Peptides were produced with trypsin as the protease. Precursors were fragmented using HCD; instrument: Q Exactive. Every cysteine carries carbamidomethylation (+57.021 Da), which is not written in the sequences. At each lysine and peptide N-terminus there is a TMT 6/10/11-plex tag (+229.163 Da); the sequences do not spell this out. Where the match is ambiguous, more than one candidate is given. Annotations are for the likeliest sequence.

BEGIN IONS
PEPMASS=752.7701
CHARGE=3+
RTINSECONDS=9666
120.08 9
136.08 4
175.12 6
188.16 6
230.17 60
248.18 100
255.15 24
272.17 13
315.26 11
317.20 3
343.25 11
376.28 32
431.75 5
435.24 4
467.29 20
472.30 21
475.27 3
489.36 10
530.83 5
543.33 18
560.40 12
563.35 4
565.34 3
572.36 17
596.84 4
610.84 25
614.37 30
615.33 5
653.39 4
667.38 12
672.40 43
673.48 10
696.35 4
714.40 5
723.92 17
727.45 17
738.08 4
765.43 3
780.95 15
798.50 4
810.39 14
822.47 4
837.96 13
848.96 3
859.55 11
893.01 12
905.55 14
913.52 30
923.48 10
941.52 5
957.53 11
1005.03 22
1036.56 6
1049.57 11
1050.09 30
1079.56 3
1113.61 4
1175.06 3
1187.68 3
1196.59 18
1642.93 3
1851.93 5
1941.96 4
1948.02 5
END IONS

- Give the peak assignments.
  230.17 [intact tag], 315.26 [a1+], 343.25 [b1+], 376.28 [y1+], 472.30 [b2+], 489.36 [y2+], 543.33 [b3+], 560.40 [y3+], 563.35 [y8-H2O++], 572.36 [y8++], 614.37 [b4+], 672.40 [y10++], 673.48 [y4+], 727.45 [b5+], 765.43 [y12++], 798.50 [b6+], 848.96 [b14++], 859.55 [y6+], 893.01 [y15++], 913.52 [b7+], 957.53 [y16++], 1113.61 [b9+], 1642.93 [y13+]

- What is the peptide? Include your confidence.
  {"LEAAIADAEQRGELAIK": "99%"}

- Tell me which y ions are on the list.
  y1, y2, y3, y4, y6, y8, y10, y12, y13, y15 and y16.

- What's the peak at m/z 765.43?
  Ion: y12++. m/z: 765.43. Corresponds to the last 12 residues (ADAEQRGELAIK), charge 2+.